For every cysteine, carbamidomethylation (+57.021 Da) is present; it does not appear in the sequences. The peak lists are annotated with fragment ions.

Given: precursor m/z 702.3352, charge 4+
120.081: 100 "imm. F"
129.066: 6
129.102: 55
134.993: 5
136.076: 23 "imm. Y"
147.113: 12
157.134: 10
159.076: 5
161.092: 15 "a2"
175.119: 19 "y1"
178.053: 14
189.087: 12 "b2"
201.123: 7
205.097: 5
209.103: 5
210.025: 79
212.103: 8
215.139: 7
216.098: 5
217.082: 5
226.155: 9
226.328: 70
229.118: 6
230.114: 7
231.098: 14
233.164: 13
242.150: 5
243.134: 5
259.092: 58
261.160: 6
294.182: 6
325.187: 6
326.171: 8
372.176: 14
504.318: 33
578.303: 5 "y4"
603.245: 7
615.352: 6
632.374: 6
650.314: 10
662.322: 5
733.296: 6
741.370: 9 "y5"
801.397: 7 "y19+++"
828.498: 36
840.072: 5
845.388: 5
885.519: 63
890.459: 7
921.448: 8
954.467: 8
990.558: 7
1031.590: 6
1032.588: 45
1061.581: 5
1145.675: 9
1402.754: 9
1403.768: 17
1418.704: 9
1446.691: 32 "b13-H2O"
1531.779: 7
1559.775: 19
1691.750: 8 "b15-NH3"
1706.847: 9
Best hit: TSTDFSDVIKQELEDNDKYQQFR
Confidence: toss-up, 60%
Observed mass: 2805.312 Da
Another precursor seems to contribute: EEIFGPVQPLFK, 2+, precursor 702.38. Ions: y1 147.113, b2 259.092, y2 294.182, b3 372.176, y4 504.318, y5 632.374, y7 828.498, y8 885.519, y9 1032.588, y10 1145.675

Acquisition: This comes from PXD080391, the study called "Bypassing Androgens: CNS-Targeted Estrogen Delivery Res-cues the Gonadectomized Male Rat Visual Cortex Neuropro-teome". organism=Rattus norvegicus. The study asks how androgen deprivation by orchiectomy changes the visual cortex proteome of male Brown Norway rats. It also tests whether brain-targeted estradiol delivery from DHED prodrug eye drops reverses these changes. The discovery comparison is intact (naive) versus orchiectomized rats, n=5 each; a second set compares orchiectomized rats given DHED or vehicle eye drops for 21 days. The sample: strain: Brown Norway; material: visual cortex. Enzyme: trypsin. Analysis was carried out on Orbitrap Exploris 480.